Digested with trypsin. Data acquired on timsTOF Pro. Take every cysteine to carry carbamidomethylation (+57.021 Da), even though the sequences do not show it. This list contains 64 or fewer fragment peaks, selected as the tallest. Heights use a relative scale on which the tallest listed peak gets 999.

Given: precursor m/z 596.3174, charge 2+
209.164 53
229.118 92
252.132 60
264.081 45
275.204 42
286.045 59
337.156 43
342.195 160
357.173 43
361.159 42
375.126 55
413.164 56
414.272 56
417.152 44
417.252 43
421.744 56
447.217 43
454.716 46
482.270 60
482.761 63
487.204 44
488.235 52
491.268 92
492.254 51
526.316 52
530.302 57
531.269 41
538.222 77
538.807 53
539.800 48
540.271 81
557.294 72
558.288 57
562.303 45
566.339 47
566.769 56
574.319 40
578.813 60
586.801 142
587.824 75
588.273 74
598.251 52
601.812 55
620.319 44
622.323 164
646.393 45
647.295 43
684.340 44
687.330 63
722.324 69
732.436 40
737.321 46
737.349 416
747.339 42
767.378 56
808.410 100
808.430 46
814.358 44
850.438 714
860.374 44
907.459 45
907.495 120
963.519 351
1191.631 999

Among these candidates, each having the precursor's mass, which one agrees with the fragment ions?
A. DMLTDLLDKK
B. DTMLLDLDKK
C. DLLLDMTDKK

C, peptide DLLLDMTDKK.

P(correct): 99%
Fragment matches: {"b2": 229.118, "y2": 275.204, "y8^2+": 482.270, "y9^2+": 538.807, "y5": 622.323, "y6": 737.349, "y7": 850.438, "y8": 963.519, "p": 1191.631}